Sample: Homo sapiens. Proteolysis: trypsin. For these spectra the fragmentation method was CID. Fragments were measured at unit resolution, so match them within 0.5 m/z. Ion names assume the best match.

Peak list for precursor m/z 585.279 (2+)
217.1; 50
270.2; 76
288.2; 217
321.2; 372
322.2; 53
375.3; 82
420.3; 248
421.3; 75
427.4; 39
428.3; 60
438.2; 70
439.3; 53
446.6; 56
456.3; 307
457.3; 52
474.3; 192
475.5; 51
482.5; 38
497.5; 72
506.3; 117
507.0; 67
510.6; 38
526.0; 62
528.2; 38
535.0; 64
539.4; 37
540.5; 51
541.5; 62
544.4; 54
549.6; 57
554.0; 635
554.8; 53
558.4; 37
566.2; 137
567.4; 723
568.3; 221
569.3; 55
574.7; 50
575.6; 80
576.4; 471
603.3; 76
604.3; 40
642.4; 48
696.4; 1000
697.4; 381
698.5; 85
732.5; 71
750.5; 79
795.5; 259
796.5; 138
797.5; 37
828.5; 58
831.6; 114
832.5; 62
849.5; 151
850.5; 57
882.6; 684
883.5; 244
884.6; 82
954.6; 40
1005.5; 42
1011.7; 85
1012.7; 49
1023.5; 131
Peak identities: 321.2 = y2 +C(pam)K, 420.3 = y3 +V, 567.4 = y4 +F, 696.4 = y5 +E, 795.5 = y6 +V, 882.6 = y7 +S, 1011.7 = y8 +E, 506.3 = y8(2+), 535.0 = y9(2+) +G, 288.2 = b3 +TGE, 375.3 = b4 +S, 474.3 = b5 +V, 603.3 = b6 +E, 750.5 = b7 +F, 849.5 = b8 +V, 1023.5 = b9 +C(pam), 270.2 = b3-H2O, 456.3 = b5-H2O, 831.6 = b8-H2O, 1005.5 = b9-H2O, 576.4 = p-H2O(2+), 421.3 = y3+i, 457.3 = b5-H2O+i, 475.5 = b5+i, 568.3 = y4+i, 697.4 = y5+i, 796.5 = y6+i, 832.5 = b8-H2O+i, 850.5 = b8+i, 883.5 = y7+i, 1012.7 = y8+i
Top hit: TGESVEFVC(pam)K (90%)
Formula: C50H80N12O18S; Calculated mass: 1168.5434 Da; Protein match: Complement factor H (CFH, P08603); Position in protein: 1193-1202